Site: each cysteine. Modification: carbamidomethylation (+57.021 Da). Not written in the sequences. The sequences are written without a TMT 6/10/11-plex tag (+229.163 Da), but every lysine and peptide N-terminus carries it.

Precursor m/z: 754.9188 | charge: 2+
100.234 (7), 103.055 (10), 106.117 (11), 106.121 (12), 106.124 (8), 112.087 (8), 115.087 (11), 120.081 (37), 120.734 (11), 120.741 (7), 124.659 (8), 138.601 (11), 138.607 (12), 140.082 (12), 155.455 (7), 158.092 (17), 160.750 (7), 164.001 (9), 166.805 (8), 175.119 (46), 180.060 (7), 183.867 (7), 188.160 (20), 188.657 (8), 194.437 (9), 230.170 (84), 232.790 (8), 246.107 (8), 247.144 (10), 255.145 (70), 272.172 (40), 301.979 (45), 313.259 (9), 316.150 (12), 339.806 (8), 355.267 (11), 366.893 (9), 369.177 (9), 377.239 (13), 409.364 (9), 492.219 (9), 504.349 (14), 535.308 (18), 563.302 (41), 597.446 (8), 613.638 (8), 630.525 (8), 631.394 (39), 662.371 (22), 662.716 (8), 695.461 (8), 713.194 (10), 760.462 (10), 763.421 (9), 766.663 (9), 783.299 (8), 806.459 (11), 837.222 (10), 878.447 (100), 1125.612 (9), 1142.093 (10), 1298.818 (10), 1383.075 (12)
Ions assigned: 175.119 = y1 | 272.172 = y2 | 631.394 = y5 | 377.239 = b1 | 563.302 = b3 | 662.371 = b4 | 763.421 = b5 | 878.447 = b6 | 158.092 = y1-NH3 | 255.145 = y2-NH3 | 535.308 = a3 | 247.144 = int VF | 316.150 = int VTD | 112.087 = immonium R-NH3 | 120.081 = immonium F | 230.170 = whole tag
Likeliest peptide: FGEVTDVFIPR, probability 0.99
Mods: only the fixed ones; Calculated monoisotopic mass: 1507.8238 Da; Precursor mass error: -0.5 ppm; Cleavages seen: 7 of 10; Source protein: TAR DNA-binding protein 43 (TBPH, Q8SXP8); Observed mass: 1507.823 Da

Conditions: Taxonomy: Drosophila melanogaster. EdU pulse (about 10 min) or thymidine chase (30 min), formaldehyde fixation, click biotinylation, streptavidin capture; trypsin digestion, TMT10plex labelling, MudPIT LC-MS/MS on Exploris 480 (embryos) or Q Exactive HF (S2 cells), Proteome Discoverer search results. The sample: material: whole embryos; time: 3-5 h after egg laying (post-MZT); extract: iPOND streptavidin pull-down of EdU-labelled nascent chromatin; multiplexed conditions: EdU pulse and thymidine chase replicates. Enzymatic digestion was performed using trypsin. Fragmented using HCD.